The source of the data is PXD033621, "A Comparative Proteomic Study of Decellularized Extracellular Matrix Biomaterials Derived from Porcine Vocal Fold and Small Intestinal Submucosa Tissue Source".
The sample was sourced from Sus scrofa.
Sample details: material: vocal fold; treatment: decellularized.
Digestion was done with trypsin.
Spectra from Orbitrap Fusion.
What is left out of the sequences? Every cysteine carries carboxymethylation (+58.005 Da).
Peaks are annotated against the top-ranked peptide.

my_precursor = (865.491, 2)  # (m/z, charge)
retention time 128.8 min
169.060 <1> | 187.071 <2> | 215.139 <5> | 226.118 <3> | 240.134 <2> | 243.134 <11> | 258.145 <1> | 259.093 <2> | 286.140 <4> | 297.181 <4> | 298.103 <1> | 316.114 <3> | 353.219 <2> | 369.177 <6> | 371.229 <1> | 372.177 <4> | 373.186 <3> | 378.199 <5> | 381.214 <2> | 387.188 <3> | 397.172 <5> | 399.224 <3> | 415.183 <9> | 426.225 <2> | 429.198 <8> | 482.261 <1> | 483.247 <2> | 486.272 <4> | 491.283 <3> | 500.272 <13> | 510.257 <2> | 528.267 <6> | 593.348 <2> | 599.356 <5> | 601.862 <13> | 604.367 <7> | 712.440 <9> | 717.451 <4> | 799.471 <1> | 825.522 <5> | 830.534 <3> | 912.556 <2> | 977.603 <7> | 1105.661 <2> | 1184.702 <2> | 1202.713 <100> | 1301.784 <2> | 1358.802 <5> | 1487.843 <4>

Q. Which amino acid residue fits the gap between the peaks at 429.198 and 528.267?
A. The match is valine (V): gap 99.069, residue mass 99.068.

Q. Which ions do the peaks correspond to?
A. 169.060 is internal-EG-H2O; 187.071 is internal-EG; 215.139 is a2+; 226.118 is internal-PQ; 243.134 is b2+; 259.093 is internal-EE; 286.140 is internal-EGV; 298.103 is internal-EEG-H2O; 316.114 is internal-EEG; 372.177 is b3+; 373.186 is internal-PQF; 378.199 is y4+; 415.183 is internal-EEGV; 429.198 is b4+; 486.272 is internal-PQFL; 491.283 is y5+; 500.272 is a5+; 510.257 is b5-H2O+; 528.267 is b5+; 593.348 is y11-NH3++; 599.356 is internal-PQFLI; 601.862 is y11++; 604.367 is y6+; 712.440 is internal-PQFLIL; 717.451 is y7+; 830.534 is y8+; 977.603 is y9+; 1105.661 is y10+; 1184.702 is y11-H2O+; 1202.713 is y11+; 1301.784 is y12+; 1358.802 is y13+; 1487.843 is y14+

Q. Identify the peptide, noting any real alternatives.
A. IEEGVPQFLILISSGK [0.99]

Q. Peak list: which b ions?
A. b2, b3, b4 and b5.

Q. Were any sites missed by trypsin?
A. None.